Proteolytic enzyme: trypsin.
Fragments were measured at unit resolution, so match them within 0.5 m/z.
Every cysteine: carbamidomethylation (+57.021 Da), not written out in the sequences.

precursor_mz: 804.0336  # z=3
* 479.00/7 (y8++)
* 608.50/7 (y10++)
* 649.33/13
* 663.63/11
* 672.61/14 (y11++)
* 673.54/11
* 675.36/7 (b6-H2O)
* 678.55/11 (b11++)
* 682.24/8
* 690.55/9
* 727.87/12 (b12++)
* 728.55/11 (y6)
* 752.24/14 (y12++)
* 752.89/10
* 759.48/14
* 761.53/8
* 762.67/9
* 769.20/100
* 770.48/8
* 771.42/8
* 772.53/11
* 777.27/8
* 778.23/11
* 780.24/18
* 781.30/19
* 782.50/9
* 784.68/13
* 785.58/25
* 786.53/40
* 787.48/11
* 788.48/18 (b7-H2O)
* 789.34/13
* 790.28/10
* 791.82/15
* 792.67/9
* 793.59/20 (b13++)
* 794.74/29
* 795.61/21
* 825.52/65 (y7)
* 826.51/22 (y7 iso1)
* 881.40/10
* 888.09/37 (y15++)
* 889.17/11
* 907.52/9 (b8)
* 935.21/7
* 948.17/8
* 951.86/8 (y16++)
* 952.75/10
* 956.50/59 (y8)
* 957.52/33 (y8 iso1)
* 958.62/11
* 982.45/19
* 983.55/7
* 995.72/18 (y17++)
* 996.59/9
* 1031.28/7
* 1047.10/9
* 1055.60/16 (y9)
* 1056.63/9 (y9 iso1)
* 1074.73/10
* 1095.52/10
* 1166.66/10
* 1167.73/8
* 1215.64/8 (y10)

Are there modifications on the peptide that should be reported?
No, nothing to report.

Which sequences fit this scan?
EYQSQGITCQCVMPYFVATK
P(correct): 0.99

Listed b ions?
b8, b11, b12 and b13.

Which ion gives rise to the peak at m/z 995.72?
That peak, m/z 995.72, is y17++: the last 17 residues (SQGITCQCVMPYFVATK), charge 2+.

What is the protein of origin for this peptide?
Exostosin-3 (CGI_10019686, K1Q1R1), residues 732 to 751 (shared; other genes: 1).